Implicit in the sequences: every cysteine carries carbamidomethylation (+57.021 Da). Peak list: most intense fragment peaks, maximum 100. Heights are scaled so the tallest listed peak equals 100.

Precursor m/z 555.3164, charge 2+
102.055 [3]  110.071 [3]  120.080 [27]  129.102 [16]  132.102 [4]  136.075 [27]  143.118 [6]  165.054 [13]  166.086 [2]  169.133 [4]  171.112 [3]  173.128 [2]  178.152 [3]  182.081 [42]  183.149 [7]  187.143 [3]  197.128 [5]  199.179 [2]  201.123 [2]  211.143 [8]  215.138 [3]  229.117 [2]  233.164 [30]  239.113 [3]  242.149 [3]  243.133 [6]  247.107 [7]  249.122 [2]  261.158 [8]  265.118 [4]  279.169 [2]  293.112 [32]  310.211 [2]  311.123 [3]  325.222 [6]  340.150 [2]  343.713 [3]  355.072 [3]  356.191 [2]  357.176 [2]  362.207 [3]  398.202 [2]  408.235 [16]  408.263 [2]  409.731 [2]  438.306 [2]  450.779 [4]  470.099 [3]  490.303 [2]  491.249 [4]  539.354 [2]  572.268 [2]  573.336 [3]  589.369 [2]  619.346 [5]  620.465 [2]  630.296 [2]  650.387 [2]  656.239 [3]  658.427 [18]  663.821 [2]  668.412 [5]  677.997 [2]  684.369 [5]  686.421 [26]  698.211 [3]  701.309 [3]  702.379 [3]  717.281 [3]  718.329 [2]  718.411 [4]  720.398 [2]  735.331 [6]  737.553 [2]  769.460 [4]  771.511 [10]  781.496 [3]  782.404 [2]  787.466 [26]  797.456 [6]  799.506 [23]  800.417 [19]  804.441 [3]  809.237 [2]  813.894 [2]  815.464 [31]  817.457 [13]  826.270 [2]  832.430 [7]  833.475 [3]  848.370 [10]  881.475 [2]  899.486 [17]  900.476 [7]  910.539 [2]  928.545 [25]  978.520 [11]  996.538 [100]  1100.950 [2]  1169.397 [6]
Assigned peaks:
| m/z | ion |
|---|---|
| 182.081 | y1 +Y |
| 311.123 | y2 +E |
| 800.417 | y6 |
| 899.486 | y7 +V |
| 996.538 | y8 +P |
| 211.143 | b2 +LP |
| 310.211 | b3 +V |
| 438.306 | b4 +K |
| 539.354 | b5 +T |
| 686.421 | b6 +F |
| 343.713 | b6++ |
| 799.506 | b7 +L |
| 928.545 | b8 +E |
| 293.112 | y2-H2O |
| 782.404 | y6-H2O |
| 881.475 | y7-H2O |
| 978.520 | y8-H2O |
| 668.412 | b6-H2O |
| 781.496 | b7-H2O |
| 910.539 | b8-H2O |
| 183.149 | a2 |
| 658.427 | a6 |
| 771.511 | a7 |
| 169.133 | internal PV-CO |
| 197.128 | internal PV |
| 215.138 | internal LE-CO |
| 233.164 | internal FL-CO |
| 243.133 | internal LE |
| 249.122 | internal TF |
| 261.158 | internal FL |
| 325.222 | internal PVK |
| 362.207 | internal TFL |
| 490.303 | internal KTFL |
| 491.249 | internal TFLE |
| 573.336 | internal PVKTF |
| 102.055 | imm E |
| 120.080 | imm F |
| 136.075 | imm Y |
Candidate peptides:
* LPVKTFLEY, probability 99%
PTMs: none
Elemental formula: C55H84N10O14
Calculated monoisotopic mass: 1108.6168 Da
Share of listed intensity explained: 63%
Backbone bonds with an ion: 8 of 8
Residues the ladder does not order: none

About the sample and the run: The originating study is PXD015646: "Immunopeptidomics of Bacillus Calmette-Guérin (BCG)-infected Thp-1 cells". Sample conditions: organism: Homo sapiens infected with Mycobacterium bovis BCG; strain: THP-1; material: macrophage-like cells (PMA-differentiated); treatment: infection with BCG-GFP; extract: HLA class I-bound peptides (W6/32 immunoprecipitation); fraction: pooled odd HPLC fractions. Undigested sample; no protease applied. Acquisition was done on Orbitrap Fusion Lumos.